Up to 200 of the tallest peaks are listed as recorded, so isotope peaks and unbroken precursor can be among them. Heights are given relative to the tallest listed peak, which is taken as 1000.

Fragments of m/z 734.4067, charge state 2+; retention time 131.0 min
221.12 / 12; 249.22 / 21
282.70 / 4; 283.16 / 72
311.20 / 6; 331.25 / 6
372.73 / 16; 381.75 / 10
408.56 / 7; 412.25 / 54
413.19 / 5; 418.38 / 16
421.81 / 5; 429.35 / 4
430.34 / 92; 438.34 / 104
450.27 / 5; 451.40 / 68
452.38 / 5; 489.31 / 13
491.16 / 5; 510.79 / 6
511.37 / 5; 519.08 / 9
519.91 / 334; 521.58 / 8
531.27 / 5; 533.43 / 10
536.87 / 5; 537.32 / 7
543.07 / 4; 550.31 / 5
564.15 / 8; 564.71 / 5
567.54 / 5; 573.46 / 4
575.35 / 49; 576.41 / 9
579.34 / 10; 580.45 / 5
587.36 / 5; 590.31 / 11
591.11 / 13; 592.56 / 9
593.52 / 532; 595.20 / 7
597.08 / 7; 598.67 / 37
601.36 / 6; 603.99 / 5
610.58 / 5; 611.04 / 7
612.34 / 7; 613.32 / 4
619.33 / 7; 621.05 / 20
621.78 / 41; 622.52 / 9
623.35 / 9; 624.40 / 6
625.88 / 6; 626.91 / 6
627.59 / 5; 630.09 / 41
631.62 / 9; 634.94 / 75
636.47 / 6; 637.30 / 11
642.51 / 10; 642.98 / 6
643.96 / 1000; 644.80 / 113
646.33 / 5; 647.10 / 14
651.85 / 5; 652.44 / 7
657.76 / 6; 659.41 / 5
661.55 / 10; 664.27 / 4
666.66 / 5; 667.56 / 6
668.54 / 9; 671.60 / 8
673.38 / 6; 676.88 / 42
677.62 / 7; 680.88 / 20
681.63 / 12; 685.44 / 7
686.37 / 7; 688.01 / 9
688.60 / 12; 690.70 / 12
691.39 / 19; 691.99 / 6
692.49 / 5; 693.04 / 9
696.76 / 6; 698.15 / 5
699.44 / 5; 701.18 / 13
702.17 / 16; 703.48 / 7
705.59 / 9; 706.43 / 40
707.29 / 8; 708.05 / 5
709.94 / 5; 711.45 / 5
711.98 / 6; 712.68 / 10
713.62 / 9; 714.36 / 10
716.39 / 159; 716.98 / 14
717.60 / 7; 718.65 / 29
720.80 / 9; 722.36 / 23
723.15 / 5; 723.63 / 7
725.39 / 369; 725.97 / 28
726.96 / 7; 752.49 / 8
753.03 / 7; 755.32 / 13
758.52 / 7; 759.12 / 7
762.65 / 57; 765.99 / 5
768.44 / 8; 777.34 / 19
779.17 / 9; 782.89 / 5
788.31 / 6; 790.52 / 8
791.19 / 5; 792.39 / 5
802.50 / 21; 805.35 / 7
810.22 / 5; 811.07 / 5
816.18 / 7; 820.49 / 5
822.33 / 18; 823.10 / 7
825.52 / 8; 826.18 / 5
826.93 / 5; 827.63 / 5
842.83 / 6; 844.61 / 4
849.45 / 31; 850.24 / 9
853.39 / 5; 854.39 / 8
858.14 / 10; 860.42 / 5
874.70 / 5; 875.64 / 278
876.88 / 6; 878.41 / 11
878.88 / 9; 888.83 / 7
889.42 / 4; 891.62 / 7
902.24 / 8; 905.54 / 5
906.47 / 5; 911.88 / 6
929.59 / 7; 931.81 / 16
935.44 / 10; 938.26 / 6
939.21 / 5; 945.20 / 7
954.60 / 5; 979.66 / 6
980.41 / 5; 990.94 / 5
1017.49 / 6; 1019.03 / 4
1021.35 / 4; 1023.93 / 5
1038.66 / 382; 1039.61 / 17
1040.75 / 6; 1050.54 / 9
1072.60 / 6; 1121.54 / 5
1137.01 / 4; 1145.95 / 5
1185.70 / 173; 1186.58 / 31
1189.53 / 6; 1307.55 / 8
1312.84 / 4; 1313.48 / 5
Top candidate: (tmtpro)-LATTALYFTY 99%
PTMs: a TMTpro tag on the N-terminus; Elemental formula: C65[13C]7H107N11[15N]2O19; Precursor error: +0.5 ppm; Share of listed intensity explained: 39%; Order taken from the database: L1-A5, T9-Y10
What each peak is: y4 593.52, b7 1038.66, prec-H2O++ 725.39, b6 875.64, b8 1185.70, y3 430.34, y2 283.16, b5 762.65, y3-H2O 412.25, y4-H2O 575.35, y5 706.43, b8 M+1 1186.58, b7 M+1 1039.61, y4-H2O M+1 576.41, y5 M+1 707.29, y3-H2O M+1 413.19

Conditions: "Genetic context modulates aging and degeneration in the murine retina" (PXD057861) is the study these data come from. Sample origin: Mus musculus. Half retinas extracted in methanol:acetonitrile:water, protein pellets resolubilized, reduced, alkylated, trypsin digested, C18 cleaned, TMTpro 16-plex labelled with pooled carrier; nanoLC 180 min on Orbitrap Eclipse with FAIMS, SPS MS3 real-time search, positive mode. Sample conditions: material: retina; mixed conditions: nine mouse strains at 4, 12 and 18 months, both sexes, plus pooled carrier channel. enzyme=trypsin. How were the spectra acquired? On Orbitrap Eclipse, using CID. Fragment masses are of low resolution, good to about 0.5 m/z.